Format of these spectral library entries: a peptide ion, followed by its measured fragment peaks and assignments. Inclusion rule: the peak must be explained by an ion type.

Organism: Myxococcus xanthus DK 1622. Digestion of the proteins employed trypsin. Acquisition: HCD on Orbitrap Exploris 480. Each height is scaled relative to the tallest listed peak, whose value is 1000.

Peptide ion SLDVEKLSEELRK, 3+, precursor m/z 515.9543
258.145 [27] "internal EK"
303.213 [13] "y2"
316.151 [86] "b3"
344.145 [22] "internal DVE"
371.229 [16] "internal EKL"
381.212 [15] "y6^2+"
416.299 [41] "y3"
437.754 [13] "y7^2+"
449.251 [22] "y11^3+"
472.239 [15] "internal DVEK"
486.943 [33] "y12^3+"
501.801 [95] "y8^2+"
509.948 [16] "precursor-18^3+"
545.344 [35] "y4"
557.319 [48] "y9-18^2+"
566.322 [146] "y9^2+"
615.856 [186] "y10^2+"
664.367 [68] "y11-18^2+"
664.863 [71] "y11-18^2+ isotope"
672.357 [11] "b6"
673.370 [1000] "y11^2+"
729.909 [52] "y12^2+"
761.415 [172] "y6"
874.499 [156] "y7"
1002.591 [42] "y8"
1131.646 [27] "y9"
Confidence: 0.99

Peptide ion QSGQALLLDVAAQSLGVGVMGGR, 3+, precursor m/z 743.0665
289.163 [168] "y3"
420.206 [127] "y4"
568.279 [149] "b6-17"
576.297 [619] "y6"
675.370 [151] "y7"
681.355 [104] "b7-17"
698.383 [130] "b7"
732.384 [1000] "y8"
811.466 [133] "b8"
845.479 [367] "y9"
926.500 [351] "b9"
932.506 [394] "y10"
1060.558 [269] "y11"
1131.604 [174] "y12"
1202.646 [146] "y13"
Confidence: 0.99

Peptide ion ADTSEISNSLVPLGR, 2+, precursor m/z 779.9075
270.108 [31] "b3-18"
288.119 [67] "b3"
300.119 [40] "internal TSE-18"
318.130 [36] "internal TSE"
357.139 [54] "b4-18"
375.150 [21] "b4"
424.267 [18] "y4-18"
425.253 [35] "y4-17"
431.212 [20] "internal TSEI"
433.156 [18] "internal DTSE"
442.277 [1000] "y4"
486.183 [118] "b5-18"
504.194 [113] "b5"
541.345 [138] "y5"
589.284 [21] "a6"
599.267 [38] "b6-18"
617.279 [57] "b6"
654.429 [75] "y6"
741.462 [98] "y7"
887.379 [25] "b9-18"
905.383 [31] "b9"
925.515 [43] "y9-17"
942.537 [462] "y9"
1000.454 [27] "b10-18"
1055.623 [196] "y10"
1099.532 [19] "b11-18"
1184.666 [67] "y11"
1271.691 [45] "y12"
Confidence: 0.99